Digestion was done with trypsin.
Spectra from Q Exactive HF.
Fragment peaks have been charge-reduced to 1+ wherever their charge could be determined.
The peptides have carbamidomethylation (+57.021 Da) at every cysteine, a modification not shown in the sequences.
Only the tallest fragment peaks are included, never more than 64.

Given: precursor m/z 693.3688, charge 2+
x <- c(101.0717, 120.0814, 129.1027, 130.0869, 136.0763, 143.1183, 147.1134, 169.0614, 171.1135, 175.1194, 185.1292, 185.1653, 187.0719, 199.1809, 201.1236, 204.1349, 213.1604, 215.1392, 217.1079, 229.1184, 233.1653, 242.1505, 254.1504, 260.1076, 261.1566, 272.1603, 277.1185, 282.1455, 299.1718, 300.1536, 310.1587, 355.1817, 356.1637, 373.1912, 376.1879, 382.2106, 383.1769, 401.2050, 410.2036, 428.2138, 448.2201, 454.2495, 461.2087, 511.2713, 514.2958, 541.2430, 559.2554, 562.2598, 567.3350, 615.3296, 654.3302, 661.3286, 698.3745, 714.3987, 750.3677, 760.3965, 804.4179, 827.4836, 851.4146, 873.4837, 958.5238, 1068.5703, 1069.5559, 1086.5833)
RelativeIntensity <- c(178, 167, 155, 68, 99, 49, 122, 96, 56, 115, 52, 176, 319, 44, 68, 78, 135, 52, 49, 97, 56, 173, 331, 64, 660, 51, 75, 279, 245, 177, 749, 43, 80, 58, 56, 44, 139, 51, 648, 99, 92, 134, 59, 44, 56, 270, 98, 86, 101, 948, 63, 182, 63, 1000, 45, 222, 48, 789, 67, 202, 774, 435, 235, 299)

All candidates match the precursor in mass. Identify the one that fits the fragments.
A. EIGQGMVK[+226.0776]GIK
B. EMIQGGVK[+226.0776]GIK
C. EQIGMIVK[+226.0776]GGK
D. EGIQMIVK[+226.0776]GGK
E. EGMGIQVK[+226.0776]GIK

Candidate D, EGIQMIVK[+226.0776]GGK. For the b and y ions, the match counts are 5 for A, 3 for B, 9 for C, 12 for D and 2 for E.

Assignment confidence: strong
Matched peaks:
101.0717	immonium Q
129.1027	y(1)-H2O
130.0869	y(1)-NH3
143.1183	internal GI-CO
147.1134	y(1)
169.0614	b(2)-H2O
171.1135	internal GI
185.1653	internal IV-CO
187.0719	b(2)
204.1349	y(2)
213.1604	internal IV
242.1505	internal IQ
260.1076	internal QM
261.1566	y(3)
272.1603	a(3)
282.1455	b(3)-H2O
299.1718	internal GIQ
300.1536	b(3)
373.1912	internal IQM
410.2036	b(4)-H2O
428.2138	b(4)
454.2495	internal VK[+226.0776]
511.2713	internal VK[+226.0776]G
541.2430	b(5)-H2O
559.2554	b(5)
567.3350	internal IVK[+226.0776]
615.3296	y(4)
654.3302	b(6)-H2O
698.3745	internal MIVK[+226.0776]
714.3987	y(5)
827.4836	y(6)
958.5238	y(7)
1069.5559	y(8)-NH3
1086.5833	y(8)